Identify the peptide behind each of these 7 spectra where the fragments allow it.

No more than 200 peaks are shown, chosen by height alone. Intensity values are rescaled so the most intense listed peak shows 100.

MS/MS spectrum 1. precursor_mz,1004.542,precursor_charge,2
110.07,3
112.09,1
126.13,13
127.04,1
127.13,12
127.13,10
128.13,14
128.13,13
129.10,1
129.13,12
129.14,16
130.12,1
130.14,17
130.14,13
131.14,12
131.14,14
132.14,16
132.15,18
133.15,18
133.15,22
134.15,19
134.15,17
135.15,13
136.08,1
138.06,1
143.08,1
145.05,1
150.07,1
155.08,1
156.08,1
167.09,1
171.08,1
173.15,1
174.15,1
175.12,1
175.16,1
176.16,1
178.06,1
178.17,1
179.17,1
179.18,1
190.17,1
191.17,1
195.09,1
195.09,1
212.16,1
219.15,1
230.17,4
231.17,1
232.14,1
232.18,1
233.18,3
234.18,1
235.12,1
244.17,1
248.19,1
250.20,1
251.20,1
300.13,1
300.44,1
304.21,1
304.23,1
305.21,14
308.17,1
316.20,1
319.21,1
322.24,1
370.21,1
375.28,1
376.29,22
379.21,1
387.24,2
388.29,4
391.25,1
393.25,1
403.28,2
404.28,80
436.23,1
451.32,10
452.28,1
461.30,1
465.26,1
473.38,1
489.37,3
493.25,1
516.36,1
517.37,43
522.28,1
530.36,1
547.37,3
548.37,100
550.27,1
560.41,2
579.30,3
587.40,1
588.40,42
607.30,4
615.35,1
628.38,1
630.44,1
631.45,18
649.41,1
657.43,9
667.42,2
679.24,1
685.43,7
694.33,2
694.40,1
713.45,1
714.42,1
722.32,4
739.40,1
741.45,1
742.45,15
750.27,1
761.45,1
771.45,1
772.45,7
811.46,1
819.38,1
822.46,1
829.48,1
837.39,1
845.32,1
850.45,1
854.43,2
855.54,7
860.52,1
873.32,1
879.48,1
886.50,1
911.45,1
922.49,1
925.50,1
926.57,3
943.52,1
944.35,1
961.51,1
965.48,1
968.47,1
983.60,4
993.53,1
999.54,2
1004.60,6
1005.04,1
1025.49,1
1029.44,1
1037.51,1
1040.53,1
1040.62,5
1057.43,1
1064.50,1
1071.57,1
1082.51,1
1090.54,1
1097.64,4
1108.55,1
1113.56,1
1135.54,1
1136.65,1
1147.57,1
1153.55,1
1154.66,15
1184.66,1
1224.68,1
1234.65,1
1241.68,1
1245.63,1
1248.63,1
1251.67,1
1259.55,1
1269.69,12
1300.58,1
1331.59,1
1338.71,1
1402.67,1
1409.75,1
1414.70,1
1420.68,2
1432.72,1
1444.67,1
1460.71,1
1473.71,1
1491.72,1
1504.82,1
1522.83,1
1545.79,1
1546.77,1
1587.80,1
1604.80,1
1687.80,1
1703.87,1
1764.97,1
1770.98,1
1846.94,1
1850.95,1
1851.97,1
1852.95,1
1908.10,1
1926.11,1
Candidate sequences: no peptide assigned

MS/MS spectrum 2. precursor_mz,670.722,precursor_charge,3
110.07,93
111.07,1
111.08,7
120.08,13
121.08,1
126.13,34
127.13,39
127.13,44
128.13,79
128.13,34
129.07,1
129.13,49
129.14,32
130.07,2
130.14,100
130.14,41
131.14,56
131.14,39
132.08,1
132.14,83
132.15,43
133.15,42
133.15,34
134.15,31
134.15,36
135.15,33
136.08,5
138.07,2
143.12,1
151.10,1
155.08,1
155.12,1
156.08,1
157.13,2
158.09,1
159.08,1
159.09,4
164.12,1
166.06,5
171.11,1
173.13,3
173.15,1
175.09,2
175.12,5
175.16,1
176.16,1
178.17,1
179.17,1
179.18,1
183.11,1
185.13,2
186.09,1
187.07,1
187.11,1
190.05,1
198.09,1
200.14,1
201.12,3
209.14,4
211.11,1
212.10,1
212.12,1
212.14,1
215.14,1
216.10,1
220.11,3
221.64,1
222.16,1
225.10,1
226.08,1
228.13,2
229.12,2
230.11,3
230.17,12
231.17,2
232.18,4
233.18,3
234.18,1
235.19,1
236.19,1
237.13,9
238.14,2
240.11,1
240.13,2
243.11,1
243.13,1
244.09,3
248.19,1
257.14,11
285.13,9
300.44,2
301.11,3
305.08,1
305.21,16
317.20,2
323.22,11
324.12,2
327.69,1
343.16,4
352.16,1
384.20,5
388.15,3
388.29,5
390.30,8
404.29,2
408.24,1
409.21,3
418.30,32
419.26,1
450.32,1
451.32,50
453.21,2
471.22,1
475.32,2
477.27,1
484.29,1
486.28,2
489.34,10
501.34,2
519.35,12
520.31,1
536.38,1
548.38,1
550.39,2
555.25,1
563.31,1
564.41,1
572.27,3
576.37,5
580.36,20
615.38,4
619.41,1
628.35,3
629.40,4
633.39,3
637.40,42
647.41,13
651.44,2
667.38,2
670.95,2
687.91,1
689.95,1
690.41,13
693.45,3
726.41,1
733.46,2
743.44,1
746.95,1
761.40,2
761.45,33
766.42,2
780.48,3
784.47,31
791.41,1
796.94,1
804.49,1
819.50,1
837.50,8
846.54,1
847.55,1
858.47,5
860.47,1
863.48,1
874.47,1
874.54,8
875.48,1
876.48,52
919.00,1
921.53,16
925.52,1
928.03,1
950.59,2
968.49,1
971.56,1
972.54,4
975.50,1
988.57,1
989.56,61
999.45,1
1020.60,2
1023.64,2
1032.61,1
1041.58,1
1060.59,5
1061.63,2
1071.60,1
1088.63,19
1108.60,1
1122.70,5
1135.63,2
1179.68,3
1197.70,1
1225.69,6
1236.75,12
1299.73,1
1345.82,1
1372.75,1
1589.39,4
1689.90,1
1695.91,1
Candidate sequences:
1. (tmtpro)-ITQNLDVHFWK(tmtpro) at M+1	firm
Calculated monoisotopic mass: 2008.1391 Da; Intensity explained: 80%; Source protein: Hormone-sensitive lipase (LIPE, Q05469); Order taken from the database: none
Ions assigned: 110.07 is immonium H | 111.08 is immonium H isotope | 120.08 is immonium F | 121.08 is immonium F isotope | 126.13 is tag reporter | 127.13 is tag reporter | 127.13 is tag reporter | 128.13 is tag reporter | 128.13 is tag reporter | 129.13 is tag reporter | 129.14 is tag reporter | 130.14 is tag reporter | 130.14 is tag reporter | 131.14 is tag reporter | 131.14 is tag reporter | 132.14 is tag reporter | 132.15 is tag reporter | 133.15 is tag reporter | 133.15 is tag reporter | 134.15 is tag reporter | 134.15 is tag reporter | 135.15 is tag reporter | 159.09 is immonium W | 200.14 is internal NL-CO | 201.12 is internal LD-CO | 209.14 is internal VH-CO | 212.10 is internal TQ-H2O | 228.13 is internal NL | 229.12 is internal LD | 230.11 is internal TQ | 237.13 is internal VH | 238.14 is internal VH isotope | 243.11 is internal QN | 257.14 is internal HF-CO | 285.13 is internal HF | 305.21 is cleaved tag | 352.16 is internal DVH | 384.20 is internal VHF | 390.30 is a1+ | 418.30 is b1+ | 451.32 is y1+ | 471.22 is internal HFW | 501.34 is b2-H2O+ | 519.35 is b2+ | 619.41 is a3+ | 629.40 is b3-H2O+ | 637.40 is y2+ | 647.41 is b3+ | 733.46 is a4+ | 743.44 is b4-H2O+ | 761.45 is b4+ | 784.47 is y3+ | 846.54 is a5+ | 847.55 is a5+ isotope | 874.54 is b5+ | 921.53 is y4+ | 971.56 is b6-H2O+ | 972.54 is b6-NH3+ | 989.56 is b6+ | 1020.60 is y5+ | 1071.60 is b7-NH3+ | 1088.63 is b7+ | 1135.63 is y6+ | 1197.70 is a8+ | 1225.69 is b8+ | 1372.75 is b9+

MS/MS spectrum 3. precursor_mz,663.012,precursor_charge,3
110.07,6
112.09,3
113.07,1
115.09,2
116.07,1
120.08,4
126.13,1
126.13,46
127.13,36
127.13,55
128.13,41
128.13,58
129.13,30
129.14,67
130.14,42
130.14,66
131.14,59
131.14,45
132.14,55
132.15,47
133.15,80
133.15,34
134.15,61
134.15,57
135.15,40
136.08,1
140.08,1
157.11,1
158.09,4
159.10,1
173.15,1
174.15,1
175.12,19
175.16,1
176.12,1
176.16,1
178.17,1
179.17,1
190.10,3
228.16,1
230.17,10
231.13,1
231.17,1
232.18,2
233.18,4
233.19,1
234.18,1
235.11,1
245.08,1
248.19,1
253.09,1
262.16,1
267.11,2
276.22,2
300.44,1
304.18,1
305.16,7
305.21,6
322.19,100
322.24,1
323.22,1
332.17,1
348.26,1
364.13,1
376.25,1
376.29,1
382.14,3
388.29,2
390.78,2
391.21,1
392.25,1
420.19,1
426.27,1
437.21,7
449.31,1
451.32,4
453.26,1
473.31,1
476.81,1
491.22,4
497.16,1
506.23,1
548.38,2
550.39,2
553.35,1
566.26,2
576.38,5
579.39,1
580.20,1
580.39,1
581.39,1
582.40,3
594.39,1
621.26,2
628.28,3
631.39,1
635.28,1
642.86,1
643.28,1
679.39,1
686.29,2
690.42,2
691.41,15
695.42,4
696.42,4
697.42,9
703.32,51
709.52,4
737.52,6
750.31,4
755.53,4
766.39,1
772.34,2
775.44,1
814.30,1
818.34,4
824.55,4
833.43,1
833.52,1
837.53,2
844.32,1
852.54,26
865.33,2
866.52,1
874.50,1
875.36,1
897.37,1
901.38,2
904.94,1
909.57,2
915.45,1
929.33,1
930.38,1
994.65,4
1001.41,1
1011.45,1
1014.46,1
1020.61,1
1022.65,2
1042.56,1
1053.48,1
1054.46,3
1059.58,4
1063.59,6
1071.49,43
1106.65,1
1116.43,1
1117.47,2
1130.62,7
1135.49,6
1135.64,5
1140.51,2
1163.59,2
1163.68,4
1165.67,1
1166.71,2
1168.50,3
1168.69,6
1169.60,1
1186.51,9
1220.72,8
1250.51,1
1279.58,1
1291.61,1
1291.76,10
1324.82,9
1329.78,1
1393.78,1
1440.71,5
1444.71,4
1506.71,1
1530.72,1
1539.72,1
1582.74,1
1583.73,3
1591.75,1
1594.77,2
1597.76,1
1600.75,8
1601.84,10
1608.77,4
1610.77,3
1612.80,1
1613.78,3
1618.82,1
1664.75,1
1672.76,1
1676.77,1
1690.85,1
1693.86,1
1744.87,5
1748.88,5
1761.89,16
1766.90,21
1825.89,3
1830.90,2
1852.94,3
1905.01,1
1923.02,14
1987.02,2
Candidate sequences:
1. (tmtpro)-K(tmtpro)N(deam)GLM(ox)DHEDFR	firm
Calculated monoisotopic mass: 1986.0126 Da; Intensity explained: 80%; Source protein: Alpha-actinin-2 (ACTN2, P35609); Order taken from the database: none
Ions assigned: 110.07 is immonium H | 112.09 is immonium R-NH3 | 120.08 is immonium F | 126.13 is tag reporter | 126.13 is tag reporter | 127.13 is tag reporter | 127.13 is tag reporter | 128.13 is tag reporter | 128.13 is tag reporter | 129.13 is tag reporter | 129.14 is tag reporter | 130.14 is tag reporter | 130.14 is tag reporter | 131.14 is tag reporter | 131.14 is tag reporter | 132.14 is tag reporter | 132.15 is tag reporter | 133.15 is tag reporter | 133.15 is tag reporter | 134.15 is tag reporter | 134.15 is tag reporter | 135.15 is tag reporter | 157.11 is y1-H2O+ | 158.09 is y1-NH3+ | 175.12 is y1+ | 176.12 is y1+ isotope | 245.08 is internal ED | 253.09 is internal DH | 267.11 is internal HE | 304.18 is y2-H2O+ | 305.16 is y2-NH3+ | 305.21 is cleaved tag | 322.19 is y2+ | 364.13 is internal DHE-H2O | 382.14 is internal DHE | 420.19 is y3-NH3+ | 437.21 is y3+ | 497.16 is internal DHED | 566.26 is y4+ | 642.86 is b6++ | 686.29 is y5-NH3+ | 703.32 is y5+ | 709.52 is a1+ | 737.52 is b1+ | 818.34 is y6+ | 824.55 is a2+ | 833.43 is b9++ | 852.54 is b2+ | 901.38 is y7-CH4SO+ | 909.57 is b3+ | 994.65 is a4+ | 1014.46 is y8-CH4SO+ | 1022.65 is b4+ | 1071.49 is y9-CH4SO+ | 1117.47 is y9-H2O+ | 1135.49 is y9+ | 1186.51 is y10-CH4SO+ | 1220.72 is b6-CH4SO+ | 1250.51 is y10+ | 1601.84 is b9-CH4SO+ | 1987.02 is precursor+

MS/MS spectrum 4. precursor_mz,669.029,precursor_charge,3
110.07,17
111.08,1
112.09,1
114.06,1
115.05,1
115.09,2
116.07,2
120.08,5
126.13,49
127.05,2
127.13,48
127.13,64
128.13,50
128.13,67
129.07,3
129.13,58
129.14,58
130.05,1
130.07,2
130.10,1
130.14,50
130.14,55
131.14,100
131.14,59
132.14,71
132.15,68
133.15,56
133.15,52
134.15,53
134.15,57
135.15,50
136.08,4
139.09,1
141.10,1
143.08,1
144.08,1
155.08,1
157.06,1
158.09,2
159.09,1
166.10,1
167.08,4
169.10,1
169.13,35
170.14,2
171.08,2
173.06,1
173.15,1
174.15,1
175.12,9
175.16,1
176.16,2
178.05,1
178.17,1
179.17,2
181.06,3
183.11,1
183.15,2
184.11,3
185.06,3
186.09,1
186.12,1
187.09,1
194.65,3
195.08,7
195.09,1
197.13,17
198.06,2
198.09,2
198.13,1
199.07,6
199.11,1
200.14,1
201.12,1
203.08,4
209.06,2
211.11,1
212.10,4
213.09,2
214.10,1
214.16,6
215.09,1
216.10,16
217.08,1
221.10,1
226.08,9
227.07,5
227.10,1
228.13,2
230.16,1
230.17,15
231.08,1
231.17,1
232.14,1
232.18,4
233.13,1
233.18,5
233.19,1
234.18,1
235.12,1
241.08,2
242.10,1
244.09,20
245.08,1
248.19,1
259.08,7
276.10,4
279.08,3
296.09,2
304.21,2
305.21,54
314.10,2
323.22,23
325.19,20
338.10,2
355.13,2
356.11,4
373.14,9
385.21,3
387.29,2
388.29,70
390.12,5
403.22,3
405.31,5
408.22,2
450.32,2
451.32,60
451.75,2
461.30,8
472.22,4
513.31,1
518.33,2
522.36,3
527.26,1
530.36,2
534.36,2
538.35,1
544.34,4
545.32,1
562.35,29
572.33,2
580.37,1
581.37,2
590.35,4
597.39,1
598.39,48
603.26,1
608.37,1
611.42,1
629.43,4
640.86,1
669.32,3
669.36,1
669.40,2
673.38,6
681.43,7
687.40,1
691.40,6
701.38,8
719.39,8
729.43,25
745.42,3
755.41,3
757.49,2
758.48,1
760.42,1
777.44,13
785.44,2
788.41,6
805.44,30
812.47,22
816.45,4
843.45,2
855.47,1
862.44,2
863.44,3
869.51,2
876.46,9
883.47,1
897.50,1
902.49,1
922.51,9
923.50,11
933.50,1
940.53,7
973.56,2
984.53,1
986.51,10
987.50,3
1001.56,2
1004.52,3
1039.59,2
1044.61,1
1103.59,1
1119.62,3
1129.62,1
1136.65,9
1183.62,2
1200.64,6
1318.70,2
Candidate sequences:
1. NEEK(tmtpro)PVQM(ox)MFK(tmtpro)	fair
2. NEEK(tmtpro)PVQMM(ox)FK(tmtpro)	speculative
The fragments leave the site open.
Source protein: Serpin B6 (SERPINB6, P35237)
Ions assigned for the first candidate: 120.08 is immonium F | 126.13 is tag reporter | 127.13 is tag reporter | 127.13 is tag reporter | 128.13 is tag reporter | 128.13 is tag reporter | 129.13 is tag reporter | 129.14 is tag reporter | 130.14 is tag reporter | 130.14 is tag reporter | 131.14 is tag reporter | 131.14 is tag reporter | 132.14 is tag reporter | 132.15 is tag reporter | 133.15 is tag reporter | 133.15 is tag reporter | 134.15 is tag reporter | 134.15 is tag reporter | 135.15 is tag reporter | 216.10 is a2+ | 226.08 is b2-H2O+ | 227.07 is b2-NH3+ | 244.09 is b2+ | 305.21 is cleaved tag | 325.19 is internal PVQ | 355.13 is b3-H2O+ | 356.11 is b3-NH3+ | 373.14 is b3+ | 403.22 is b4++ | 451.32 is y1+ | 451.75 is b5++ | 472.22 is internal PVQM(ox) | 581.37 is y2-NH3+ | 598.39 is y2+ | 603.26 is internal PVQM(ox)M | 629.43 is internal K(tmtpro)PV | 673.38 is internal EEK(tmtpro)-H2O | 691.40 is internal EEK(tmtpro) | 729.43 is y3+ | 757.49 is internal K(tmtpro)PVQ | 758.48 is internal EK(tmtpro)PV | 777.44 is a4+ | 788.41 is b4-NH3+ | 805.44 is b4+ | 812.47 is y4-CH4SO+ | 876.46 is y4+ | 902.49 is b5+ | 940.53 is y5-CH4SO+ | 973.56 is a6+ | 984.53 is b6-NH3+ | 987.50 is y5-NH3+ | 1001.56 is b6+ | 1004.52 is y5+ | 1039.59 is y6-CH4SO+ | 1103.59 is y6+ | 1129.62 is b7+ | 1136.65 is y7-CH4SO+ | 1183.62 is y7-NH3+ | 1200.64 is y7+

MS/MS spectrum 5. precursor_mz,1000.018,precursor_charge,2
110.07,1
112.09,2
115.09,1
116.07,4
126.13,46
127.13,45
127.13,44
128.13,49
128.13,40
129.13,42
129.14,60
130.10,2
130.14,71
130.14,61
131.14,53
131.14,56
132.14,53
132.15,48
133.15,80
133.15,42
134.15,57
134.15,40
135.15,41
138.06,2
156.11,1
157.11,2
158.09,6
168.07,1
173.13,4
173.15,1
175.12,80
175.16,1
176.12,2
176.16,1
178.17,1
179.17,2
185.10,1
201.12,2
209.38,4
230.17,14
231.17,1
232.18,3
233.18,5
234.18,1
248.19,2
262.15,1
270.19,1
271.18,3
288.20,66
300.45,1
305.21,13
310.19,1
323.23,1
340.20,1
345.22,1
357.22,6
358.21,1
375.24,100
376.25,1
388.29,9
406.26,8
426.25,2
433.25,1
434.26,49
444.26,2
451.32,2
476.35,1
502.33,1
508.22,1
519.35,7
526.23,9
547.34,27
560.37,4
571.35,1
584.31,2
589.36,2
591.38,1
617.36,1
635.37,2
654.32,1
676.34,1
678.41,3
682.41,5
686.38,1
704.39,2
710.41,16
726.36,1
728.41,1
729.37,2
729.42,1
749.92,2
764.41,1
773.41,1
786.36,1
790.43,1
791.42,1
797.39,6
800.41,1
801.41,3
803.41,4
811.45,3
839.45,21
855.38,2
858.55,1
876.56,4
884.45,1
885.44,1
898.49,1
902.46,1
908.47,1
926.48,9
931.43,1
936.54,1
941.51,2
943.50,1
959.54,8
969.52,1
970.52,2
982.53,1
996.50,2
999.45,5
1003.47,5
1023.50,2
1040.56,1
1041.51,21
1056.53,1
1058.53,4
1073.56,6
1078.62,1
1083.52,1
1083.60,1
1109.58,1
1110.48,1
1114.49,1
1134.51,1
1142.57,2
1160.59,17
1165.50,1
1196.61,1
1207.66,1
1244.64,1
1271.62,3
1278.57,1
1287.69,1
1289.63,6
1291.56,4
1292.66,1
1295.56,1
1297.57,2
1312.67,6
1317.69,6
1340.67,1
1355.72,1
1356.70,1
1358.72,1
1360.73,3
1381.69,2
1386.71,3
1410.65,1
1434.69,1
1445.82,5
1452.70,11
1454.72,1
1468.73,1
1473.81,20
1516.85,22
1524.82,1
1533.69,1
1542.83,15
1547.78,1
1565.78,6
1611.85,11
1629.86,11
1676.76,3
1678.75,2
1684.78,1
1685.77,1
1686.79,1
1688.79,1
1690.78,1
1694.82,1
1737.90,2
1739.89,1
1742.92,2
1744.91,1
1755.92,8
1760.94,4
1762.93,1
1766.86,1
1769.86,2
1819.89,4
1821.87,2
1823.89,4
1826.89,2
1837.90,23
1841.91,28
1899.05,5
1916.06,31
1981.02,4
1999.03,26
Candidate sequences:
1. [+304.2071]-EIYESDK[+304.2071]C[+47.9847]SIR	tentative
Ions assigned: 112.09 is immonium R-NH3 | 126.13 is tag reporter | 127.13 is tag reporter | 127.13 is tag reporter | 128.13 is tag reporter | 128.13 is tag reporter | 129.13 is tag reporter | 129.14 is tag reporter | 130.14 is tag reporter | 130.14 is tag reporter | 131.14 is tag reporter | 131.14 is tag reporter | 132.14 is tag reporter | 132.15 is tag reporter | 133.15 is tag reporter | 133.15 is tag reporter | 134.15 is tag reporter | 134.15 is tag reporter | 135.15 is tag reporter | 157.11 is y1-H2O+ | 158.09 is y1-NH3+ | 173.13 is internal SI-CO | 175.12 is y1+ | 176.12 is y1+ isotope | 201.12 is internal SI | 270.19 is y2-H2O+ | 271.18 is y2-NH3+ | 288.20 is y2+ | 305.21 is cleaved tag | 357.22 is y3-H2O+ | 358.21 is y3-NH3+ | 375.24 is y3+ | 406.26 is a1+ | 434.26 is b1+ | 508.22 is y4-H2O+ | 519.35 is a2+ | 526.23 is y4+ | 547.34 is b2+ | 584.31 is internal K[+304.2071]C[+47.9847] | 617.36 is internal SDK[+304.2071]-H2O | 635.37 is internal SDK[+304.2071] | 682.41 is a3+ | 710.41 is b3+ | 728.41 is b7-H2O++ | 764.41 is internal ESDK[+304.2071] | 786.36 is internal SDK[+304.2071]C[+47.9847] | 811.45 is a4+ | 839.45 is b4+ | 898.49 is a5+ | 908.47 is b5-H2O+ | 926.48 is b5+ | 941.51 is y5-NH3+ | 1023.50 is b6-H2O+ | 1041.51 is b6+ | 1056.53 is y6-NH3+ | 1073.56 is y6+ | 1142.57 is y7-H2O+ | 1160.59 is y7+ | 1271.62 is y8-H2O+ | 1289.63 is y8+ | 1434.69 is y9-H2O+ | 1445.82 is a7+ | 1452.70 is y9+ | 1473.81 is b7+ | 1547.78 is y10-H2O+ | 1565.78 is y10+ | 1694.82 is b9-NH3+ | 1999.03 is precursor+

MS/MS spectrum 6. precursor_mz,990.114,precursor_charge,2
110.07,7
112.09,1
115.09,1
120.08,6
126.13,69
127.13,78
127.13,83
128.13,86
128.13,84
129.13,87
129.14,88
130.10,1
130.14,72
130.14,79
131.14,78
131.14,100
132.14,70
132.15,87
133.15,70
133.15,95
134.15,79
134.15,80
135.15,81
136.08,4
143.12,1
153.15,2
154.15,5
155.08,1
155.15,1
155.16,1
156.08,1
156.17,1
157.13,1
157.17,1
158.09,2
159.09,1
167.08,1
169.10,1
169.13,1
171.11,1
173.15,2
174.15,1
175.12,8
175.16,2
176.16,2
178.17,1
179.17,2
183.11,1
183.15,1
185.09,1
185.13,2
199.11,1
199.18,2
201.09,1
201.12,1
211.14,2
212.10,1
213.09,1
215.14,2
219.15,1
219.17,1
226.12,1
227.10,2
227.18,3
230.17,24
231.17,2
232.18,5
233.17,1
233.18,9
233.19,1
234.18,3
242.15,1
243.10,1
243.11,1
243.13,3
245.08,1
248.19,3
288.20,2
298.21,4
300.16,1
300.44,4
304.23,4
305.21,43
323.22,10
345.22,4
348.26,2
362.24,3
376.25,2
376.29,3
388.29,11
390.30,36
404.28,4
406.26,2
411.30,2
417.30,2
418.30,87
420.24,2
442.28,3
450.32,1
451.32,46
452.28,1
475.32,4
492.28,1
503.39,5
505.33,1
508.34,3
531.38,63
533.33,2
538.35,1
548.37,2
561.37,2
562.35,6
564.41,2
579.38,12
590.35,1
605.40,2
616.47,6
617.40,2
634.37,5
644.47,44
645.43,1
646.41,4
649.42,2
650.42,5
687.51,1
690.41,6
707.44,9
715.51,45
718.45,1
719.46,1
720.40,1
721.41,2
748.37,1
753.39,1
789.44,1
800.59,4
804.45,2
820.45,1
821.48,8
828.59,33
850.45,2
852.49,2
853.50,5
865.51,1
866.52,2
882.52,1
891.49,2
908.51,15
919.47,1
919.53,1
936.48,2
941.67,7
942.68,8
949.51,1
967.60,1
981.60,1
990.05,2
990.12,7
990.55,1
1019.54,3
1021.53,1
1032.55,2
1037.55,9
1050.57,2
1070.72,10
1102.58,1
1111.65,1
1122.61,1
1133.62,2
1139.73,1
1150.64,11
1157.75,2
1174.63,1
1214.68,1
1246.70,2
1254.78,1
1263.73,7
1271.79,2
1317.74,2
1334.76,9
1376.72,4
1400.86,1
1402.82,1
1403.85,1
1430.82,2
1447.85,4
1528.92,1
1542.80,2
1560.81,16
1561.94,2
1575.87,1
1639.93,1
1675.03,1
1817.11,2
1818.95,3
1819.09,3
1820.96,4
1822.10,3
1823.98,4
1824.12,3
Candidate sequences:
1. (tmtpro)-LLIALLESNQQK(tmtpro) at M+1	firm
Calculated monoisotopic mass: 1977.2120 Da; Intensity explained: 86%; Source protein: Serine--tRNA ligase, mitochondrial (SARS2, Q9NP81); Order taken from the database: none
Ions assigned: 126.13 is tag reporter | 127.13 is tag reporter | 127.13 is tag reporter | 128.13 is tag reporter | 128.13 is tag reporter | 129.13 is tag reporter | 129.14 is tag reporter | 130.14 is tag reporter | 130.14 is tag reporter | 131.14 is tag reporter | 131.14 is tag reporter | 132.14 is tag reporter | 132.15 is tag reporter | 133.15 is tag reporter | 133.15 is tag reporter | 134.15 is tag reporter | 134.15 is tag reporter | 135.15 is tag reporter | 157.13 is internal IA-CO | 185.13 is internal IA | 199.18 is internal LI-CO | 215.14 is internal LE-CO | 227.18 is internal LI | 243.11 is internal NQ | 243.13 is internal LE | 298.21 is internal LIA | 305.21 is cleaved tag | 390.30 is a1+ | 411.30 is internal LIAL | 418.30 is b1+ | 451.32 is y1+ | 503.39 is a2+ | 531.38 is b2+ | 561.37 is y2-H2O+ | 562.35 is y2-NH3+ | 579.38 is y2+ | 616.47 is a3+ | 644.47 is b3+ | 687.51 is a4+ | 690.41 is y3-NH3+ | 707.44 is y3+ | 715.51 is b4+ | 800.59 is a5+ | 804.45 is y4-NH3+ | 821.48 is y4+ | 828.59 is b5+ | 891.49 is y5-NH3+ | 908.51 is y5+ | 941.67 is b6+ | 942.68 is b6+ isotope | 1019.54 is y6-H2O+ | 1037.55 is y6+ | 1070.72 is b7+ | 1133.62 is y7-NH3+ | 1139.73 is b8-H2O+ | 1150.64 is y7+ | 1157.75 is b8+ | 1246.70 is y8-NH3+ | 1263.73 is y8+ | 1271.79 is b9+ | 1317.74 is y9-NH3+ | 1334.76 is y9+ | 1430.82 is y10-NH3+ | 1447.85 is y10+

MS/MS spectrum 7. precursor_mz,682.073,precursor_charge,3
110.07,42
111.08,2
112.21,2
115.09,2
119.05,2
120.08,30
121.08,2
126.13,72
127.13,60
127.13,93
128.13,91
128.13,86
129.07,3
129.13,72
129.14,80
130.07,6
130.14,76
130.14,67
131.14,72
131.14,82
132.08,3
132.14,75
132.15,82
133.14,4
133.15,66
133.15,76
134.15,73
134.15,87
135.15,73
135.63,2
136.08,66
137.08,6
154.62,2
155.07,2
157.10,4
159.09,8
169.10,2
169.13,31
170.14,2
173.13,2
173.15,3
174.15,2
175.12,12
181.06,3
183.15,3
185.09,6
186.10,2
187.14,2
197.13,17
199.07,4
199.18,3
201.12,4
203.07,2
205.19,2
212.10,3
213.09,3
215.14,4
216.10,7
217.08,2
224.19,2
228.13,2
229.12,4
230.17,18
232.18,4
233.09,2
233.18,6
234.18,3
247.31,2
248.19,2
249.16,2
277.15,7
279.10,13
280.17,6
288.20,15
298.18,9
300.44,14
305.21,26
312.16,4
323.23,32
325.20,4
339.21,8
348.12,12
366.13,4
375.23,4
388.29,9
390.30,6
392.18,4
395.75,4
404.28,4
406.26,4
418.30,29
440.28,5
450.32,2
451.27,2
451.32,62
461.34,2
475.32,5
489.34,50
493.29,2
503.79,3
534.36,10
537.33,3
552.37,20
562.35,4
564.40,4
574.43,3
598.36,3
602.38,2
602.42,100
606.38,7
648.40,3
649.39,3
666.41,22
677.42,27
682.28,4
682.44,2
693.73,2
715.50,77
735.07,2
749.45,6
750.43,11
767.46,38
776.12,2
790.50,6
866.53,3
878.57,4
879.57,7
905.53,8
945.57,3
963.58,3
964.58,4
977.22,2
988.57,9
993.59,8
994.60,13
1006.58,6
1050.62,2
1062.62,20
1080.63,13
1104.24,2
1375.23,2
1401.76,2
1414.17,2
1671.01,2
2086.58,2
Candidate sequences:
1. (tmtpro)-IAIIYDSPVTNTK(tmtpro) at M+1	firm
Calculated monoisotopic mass: 2042.1909 Da; Intensity explained: 84%; Source protein: Acyl-CoA synthetase short-chain family member 3, mitochondrial (ACSS3, Q9H6R3); Order taken from the database: none
Ions assigned: 126.13 is tag reporter | 127.13 is tag reporter | 127.13 is tag reporter | 128.13 is tag reporter | 128.13 is tag reporter | 129.13 is tag reporter | 129.14 is tag reporter | 130.14 is tag reporter | 130.14 is tag reporter | 131.14 is tag reporter | 131.14 is tag reporter | 132.14 is tag reporter | 132.15 is tag reporter | 133.14 is tag reporter | 133.15 is tag reporter | 133.15 is tag reporter | 134.15 is tag reporter | 134.15 is tag reporter | 135.15 is tag reporter | 136.08 is immonium Y | 137.08 is immonium Y isotope | 157.10 is internal SP-CO | 169.13 is internal PV-CO | 170.14 is internal PV-CO isotope | 173.13 is internal VT-CO | 185.09 is internal SP | 186.10 is internal SP isotope | 197.13 is internal PV | 201.12 is internal VT | 203.07 is internal DS | 216.10 is internal TN | 249.16 is internal IY-CO | 277.15 is internal IY | 279.10 is internal YD | 280.17 is internal PVT-H2O | 298.18 is internal PVT | 305.21 is cleaved tag | 325.20 is y3-NH3++ | 348.12 is internal YDS-H2O | 366.13 is internal YDS | 375.23 is y4-H2O++ | 390.30 is a1+ | 392.18 is internal IYD | 418.30 is b1+ | 451.32 is y1+ | 461.34 is a2+ | 489.34 is b2+ | 534.36 is y2-H2O+ | 552.37 is y2+ | 574.43 is a3+ | 602.42 is b3+ | 648.40 is y3-H2O+ | 649.39 is y3-NH3+ | 666.41 is y3+ | 715.50 is b4+ | 749.45 is y4-H2O+ | 750.43 is y4-NH3+ | 767.46 is y4+ | 866.53 is y5+ | 878.57 is b5+ | 879.57 is b5+ isotope | 945.57 is y6-H2O+ | 963.58 is y6+ | 964.58 is y6+ isotope | 993.59 is b6+ | 994.60 is b6+ isotope | 1050.62 is y7+ | 1062.62 is b7-H2O+ | 1080.63 is b7+

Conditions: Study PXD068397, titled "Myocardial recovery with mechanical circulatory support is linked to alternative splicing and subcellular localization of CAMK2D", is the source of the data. The specimen is from Homo sapiens. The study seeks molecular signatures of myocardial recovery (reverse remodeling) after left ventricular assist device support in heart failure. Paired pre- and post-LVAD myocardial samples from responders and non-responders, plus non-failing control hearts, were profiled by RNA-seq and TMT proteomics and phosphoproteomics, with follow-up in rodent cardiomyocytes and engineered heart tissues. Proteins were proteolysed with trypsin. Data acquired on Q Exactive HF-X. Processing: isotope clusters collapsed and converted to charge 1; other peaks left as measured.